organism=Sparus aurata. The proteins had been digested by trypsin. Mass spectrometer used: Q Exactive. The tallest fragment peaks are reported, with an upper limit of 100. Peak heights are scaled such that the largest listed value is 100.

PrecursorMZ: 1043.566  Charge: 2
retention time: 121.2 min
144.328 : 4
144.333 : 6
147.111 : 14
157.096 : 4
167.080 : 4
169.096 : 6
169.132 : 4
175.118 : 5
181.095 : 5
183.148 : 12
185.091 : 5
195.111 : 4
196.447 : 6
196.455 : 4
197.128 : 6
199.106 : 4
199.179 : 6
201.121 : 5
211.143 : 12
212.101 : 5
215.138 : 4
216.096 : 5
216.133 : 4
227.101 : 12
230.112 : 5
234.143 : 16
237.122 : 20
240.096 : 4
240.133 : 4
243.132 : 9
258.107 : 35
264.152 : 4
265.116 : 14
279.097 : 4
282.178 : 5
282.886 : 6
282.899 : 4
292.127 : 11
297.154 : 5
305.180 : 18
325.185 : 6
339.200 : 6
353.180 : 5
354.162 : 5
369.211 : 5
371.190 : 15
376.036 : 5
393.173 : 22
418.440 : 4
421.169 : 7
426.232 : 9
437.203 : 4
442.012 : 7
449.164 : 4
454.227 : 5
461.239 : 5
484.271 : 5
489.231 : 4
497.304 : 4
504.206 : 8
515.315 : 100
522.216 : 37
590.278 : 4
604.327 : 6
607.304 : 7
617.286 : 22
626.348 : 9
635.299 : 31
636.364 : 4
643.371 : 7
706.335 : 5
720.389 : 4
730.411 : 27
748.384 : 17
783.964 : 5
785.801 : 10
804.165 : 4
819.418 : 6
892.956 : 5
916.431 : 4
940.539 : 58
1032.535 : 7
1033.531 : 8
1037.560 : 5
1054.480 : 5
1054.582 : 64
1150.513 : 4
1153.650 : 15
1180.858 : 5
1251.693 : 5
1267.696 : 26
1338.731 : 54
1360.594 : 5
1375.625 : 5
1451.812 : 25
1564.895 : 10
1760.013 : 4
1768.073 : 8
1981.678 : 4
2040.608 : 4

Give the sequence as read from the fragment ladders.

From precursor m/z 1043.566 and charge 2+, the neutral mass comes to 2085.117 Da.

y ions in order from the C-terminus, measured from water plus a proton (19.018):
y1 147.111: +128.093 = K
y2 234.143: +87.032 = S
y3 305.180: +71.037 = A
y5 515.315: +210.135 = a mass that would fit L/I + P
y6 643.371: +128.056 = Q
y7 730.411: +87.040 = S
y9 940.539: +210.128 = a mass that would fit L/I + P
y10 1054.582: +114.043 = N
y11 1153.650: +99.068 = V
y12 1267.696: +114.046 = N
y13 1338.731: +71.035 = A
y14 1451.812: +113.081 = L/I
y15 1564.895: +113.083 = L/I
The whole peptide (MH+) lies 521.23 above the last y ion, matching an unassigned stretch

b ladder, starting at 1.007 for a proton, read from the N-terminus:
b2 265.116: +264.109 = a mass that would fit T + Y
b3 393.173: +128.057 = Q
b4 522.216: +129.043 = E
b5 635.299: +113.083 = L/I
b6 748.384: +113.085 = L/I
b7 819.418: +71.034 = A
b9 1032.535: +213.117 = a mass that would fit G + R, or N + V

The steps fix <264.109>QELLANVN<210.128>SQ<210.135>ASK, where a mass stands for residues that they leave open. Leu and Ile weigh the same, so both are written L.

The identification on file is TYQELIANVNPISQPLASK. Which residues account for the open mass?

264.109: TY, 264.111 by calculation
210.128: PI, 210.137 by calculation
210.135: PL, 210.137 by calculation
The whole peptide comes to 2085.111 Da, against 2085.117 measured.

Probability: 99%
Interpreted peaks:
y1: 147.111
PI-CO internal: 183.148
IS internal: 201.121
PI internal: 211.143
NP internal: 212.101
EL-CO internal: 215.138
SQ internal: 216.096
y2-H2O: 216.133
QE-CO internal: 230.112
y2: 234.143
a2: 237.122
QE-H2O internal: 240.096
EL internal: 243.132
QE internal: 258.107
b2: 265.116
PLA internal: 282.178
YQ internal: 292.127
y3: 305.180
NPI internal: 325.185
QPL internal: 339.200
QEL-H2O internal: 353.180
PLAS internal: 369.211
QEL internal: 371.190
b3: 393.173
YQE internal: 421.169
PISQ internal: 426.232
QELI internal: 484.271
y5-H2O: 497.304
b4-H2O: 504.206
y5: 515.315
b4: 522.216
a5: 607.304
b5-H2O: 617.286
y6-NH3: 626.348
b5: 635.299
PISQPL internal: 636.364
y6: 643.371
a6: 720.389
y7: 730.411
b6: 748.384
b7: 819.418
b8-NH3: 916.431
y9: 940.539
b9: 1032.535
b9+i: 1033.531
y10-NH3: 1037.560
y10: 1054.582
y11: 1153.650
y12: 1267.696
y13: 1338.731
y14: 1451.812
y15: 1564.895